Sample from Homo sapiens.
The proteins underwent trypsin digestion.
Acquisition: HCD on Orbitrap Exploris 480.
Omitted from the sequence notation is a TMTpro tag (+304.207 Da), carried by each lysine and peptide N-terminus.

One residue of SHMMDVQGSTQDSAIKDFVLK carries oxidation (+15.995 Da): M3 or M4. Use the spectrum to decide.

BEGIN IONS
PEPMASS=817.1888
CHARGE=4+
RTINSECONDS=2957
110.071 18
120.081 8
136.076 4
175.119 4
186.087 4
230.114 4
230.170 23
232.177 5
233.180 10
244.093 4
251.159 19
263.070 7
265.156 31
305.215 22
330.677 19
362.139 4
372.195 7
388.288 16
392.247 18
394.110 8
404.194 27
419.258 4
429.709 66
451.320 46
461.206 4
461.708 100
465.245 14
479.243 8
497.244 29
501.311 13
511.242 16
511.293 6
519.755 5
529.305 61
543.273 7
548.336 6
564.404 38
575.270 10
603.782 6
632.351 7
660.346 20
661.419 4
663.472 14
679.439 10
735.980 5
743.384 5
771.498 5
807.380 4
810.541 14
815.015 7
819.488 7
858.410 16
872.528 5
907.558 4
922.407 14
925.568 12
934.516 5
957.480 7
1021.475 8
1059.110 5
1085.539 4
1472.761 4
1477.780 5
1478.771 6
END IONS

The modification is assigned to M4: SHMM(ox)DVQGSTQDSAIKDFVLK. The ion evidence from b3 2+ at 330.677 and b3 at 660.346 matches a modified M4 and not a modification on M3.

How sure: 99%
Matched peaks: 461.71 is b5 2+, 529.31 is b2, 451.32 is y1, 564.40 is y2, 265.16 is b2 2+, 404.19 is b4 2+, 305.22 is whole tag, 660.35 is b3, 330.68 is b3 2+, 110.07 is imm. H, 392.25 is b1, 511.24 is b6 2+, 858.41 is b5-CH4SO, 810.54 is y4, 663.47 is y3, 922.41 is b5, 501.31 is a2, 925.57 is y5, 679.44 is y6 2+, 575.27 is b7 2+, 120.08 is imm. F, 394.11 is internal MM(ox)D, 1021.48 is b6, 263.07 is internal M(ox)D, 815.02 is y9 2+, 957.48 is b6-CH4SO, 632.35 is a3, 603.78 is b8 2+, 511.29 is b2-H2O, 548.34 is internal KD, 735.98 is y7 2+, 771.50 is y8 2+, 872.53 is y10 2+, 1059.11 is y14 2+, 743.38 is b4-CH4SO, 907.56 is y5-H2O, 362.14 is internal M(ox)DV, 230.11 is internal TQ, 661.42 is internal IKD, 807.38 is b4, 1085.54 is b7-CH4SO, 244.09 is internal QD, 186.09 is internal QG